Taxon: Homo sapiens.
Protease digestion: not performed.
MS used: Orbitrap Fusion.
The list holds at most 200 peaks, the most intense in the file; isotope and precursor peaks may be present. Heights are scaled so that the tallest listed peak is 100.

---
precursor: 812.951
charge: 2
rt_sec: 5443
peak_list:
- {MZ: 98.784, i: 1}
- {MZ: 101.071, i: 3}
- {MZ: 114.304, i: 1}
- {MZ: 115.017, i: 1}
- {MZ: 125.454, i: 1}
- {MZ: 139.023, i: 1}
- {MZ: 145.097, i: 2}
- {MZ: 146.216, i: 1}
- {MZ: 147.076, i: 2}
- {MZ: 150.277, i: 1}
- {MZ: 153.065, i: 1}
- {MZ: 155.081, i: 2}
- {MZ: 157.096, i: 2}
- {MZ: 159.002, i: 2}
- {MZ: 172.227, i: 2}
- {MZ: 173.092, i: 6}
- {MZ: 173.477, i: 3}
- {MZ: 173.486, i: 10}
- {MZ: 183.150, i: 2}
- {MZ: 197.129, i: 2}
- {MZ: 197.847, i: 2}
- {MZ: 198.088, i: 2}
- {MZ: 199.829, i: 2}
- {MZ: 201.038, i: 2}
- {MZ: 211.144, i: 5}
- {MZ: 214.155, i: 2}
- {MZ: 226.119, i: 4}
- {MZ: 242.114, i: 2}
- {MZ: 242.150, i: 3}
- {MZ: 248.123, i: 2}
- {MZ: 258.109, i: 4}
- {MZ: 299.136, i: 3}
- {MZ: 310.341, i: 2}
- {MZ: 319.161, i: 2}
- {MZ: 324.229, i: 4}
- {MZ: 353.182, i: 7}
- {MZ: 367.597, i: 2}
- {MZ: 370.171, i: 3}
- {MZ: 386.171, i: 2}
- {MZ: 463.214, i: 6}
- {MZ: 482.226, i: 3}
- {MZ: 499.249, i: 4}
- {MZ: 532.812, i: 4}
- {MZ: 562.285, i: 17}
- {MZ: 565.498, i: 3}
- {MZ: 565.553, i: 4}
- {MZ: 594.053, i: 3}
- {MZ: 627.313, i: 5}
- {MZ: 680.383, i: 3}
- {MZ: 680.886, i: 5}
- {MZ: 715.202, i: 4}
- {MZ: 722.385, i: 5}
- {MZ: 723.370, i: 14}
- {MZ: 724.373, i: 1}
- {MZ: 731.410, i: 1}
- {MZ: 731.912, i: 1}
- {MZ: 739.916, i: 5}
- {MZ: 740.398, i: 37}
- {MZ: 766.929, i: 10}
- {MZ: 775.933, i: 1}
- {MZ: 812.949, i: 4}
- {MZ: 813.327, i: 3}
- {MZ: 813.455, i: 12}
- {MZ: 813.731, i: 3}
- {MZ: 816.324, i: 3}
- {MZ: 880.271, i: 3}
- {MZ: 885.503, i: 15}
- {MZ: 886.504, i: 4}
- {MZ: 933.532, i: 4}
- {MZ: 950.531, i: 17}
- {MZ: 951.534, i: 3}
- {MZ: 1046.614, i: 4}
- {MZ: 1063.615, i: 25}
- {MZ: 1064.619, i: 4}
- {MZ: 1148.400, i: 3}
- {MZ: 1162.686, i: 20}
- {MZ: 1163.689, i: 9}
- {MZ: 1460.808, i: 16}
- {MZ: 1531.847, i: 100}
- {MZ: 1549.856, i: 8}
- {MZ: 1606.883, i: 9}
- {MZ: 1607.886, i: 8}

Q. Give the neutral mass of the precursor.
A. Computed: 1623.887 Da. Method: (m/z − 1.00728) × 2.

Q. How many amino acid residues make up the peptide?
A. Length: 16 residues.

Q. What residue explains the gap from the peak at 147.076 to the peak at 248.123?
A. Gap of 101.047 observed, consistent with residue mass 101.048 for threonine (T).

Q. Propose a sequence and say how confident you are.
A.
* QLQEQLPLIVGSATAG | 0.99

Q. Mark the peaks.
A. b15-H2O = 1531.847 | b6 = 740.398 | b9 = 1063.615 | b10 = 1162.686 | b8 = 950.531 | y7 = 562.285 | b14-H2O = 1460.808 | y10 = 885.503 | b6-NH3 = 723.370 | b10 13C = 1163.689 | b15 = 1549.856 | b3-NH3 = 353.182 | int(AT) = 173.092 | y6 = 463.214 | b6-H2O = 722.385 | b5 = 627.313 | int(LP) = 211.144 | b4 = 499.249 | b9 13C = 1064.619 | int(QE) = 258.109 | int(LPL) = 324.229 | precursor²⁺ = 812.949 | y10 13C = 886.504 | b8 13C = 951.534 | a1 = 101.071 | b2 = 242.150 | b4-NH3 = 482.226 | y3 = 248.123 | y4 = 319.161 | y2 = 147.076 | int(AT-CO) = 145.097 | a2 = 214.155 | int(LP-CO) = 183.150 | int(VG) = 157.096 | int(AT-H2O) = 155.081 | b6-NH3 13C = 724.373

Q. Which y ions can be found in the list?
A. y2, y3, y4, y6, y7 and y10.